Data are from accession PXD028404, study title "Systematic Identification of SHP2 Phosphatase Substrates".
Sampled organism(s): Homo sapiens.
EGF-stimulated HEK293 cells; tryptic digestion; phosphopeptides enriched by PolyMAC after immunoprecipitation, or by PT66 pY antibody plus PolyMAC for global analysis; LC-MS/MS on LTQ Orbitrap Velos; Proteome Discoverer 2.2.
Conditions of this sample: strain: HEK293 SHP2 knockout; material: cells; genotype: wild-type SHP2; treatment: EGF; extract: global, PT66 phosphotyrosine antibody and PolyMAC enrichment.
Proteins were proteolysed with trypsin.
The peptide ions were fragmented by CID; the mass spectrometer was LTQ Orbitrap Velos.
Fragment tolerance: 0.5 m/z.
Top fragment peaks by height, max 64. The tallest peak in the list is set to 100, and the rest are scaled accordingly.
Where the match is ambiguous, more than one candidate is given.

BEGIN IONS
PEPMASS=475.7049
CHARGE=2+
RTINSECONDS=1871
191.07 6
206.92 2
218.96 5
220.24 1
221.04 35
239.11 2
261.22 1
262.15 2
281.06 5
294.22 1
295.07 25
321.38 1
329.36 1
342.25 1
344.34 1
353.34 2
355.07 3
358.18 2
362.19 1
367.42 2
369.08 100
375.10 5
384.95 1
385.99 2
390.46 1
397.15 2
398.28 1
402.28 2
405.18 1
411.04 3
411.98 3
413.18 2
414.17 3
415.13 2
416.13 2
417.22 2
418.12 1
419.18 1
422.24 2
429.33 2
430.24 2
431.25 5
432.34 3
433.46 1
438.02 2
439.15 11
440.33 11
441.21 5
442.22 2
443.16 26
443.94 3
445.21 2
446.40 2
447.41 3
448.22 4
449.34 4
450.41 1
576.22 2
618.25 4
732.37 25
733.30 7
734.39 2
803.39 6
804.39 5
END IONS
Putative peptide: FANY(+79.97)IDK
ID confidence: high
Mods: phosphorylation on Y4 | Elemental formula: C41H60N9O15P | Theoretical neutral mass: 949.3946 Da | Precursor error: +0.6 ppm | Matched intensity: 14% | Bond coverage: 4 of 6 | Protein: Vimentin (VIM, P08670) | Position in protein: 114-120
Peaks accounted for:
mz,ion
191.07,a2
375.10,y3
618.25,y4
732.37,y5
733.30,y5 iso1
803.39,y6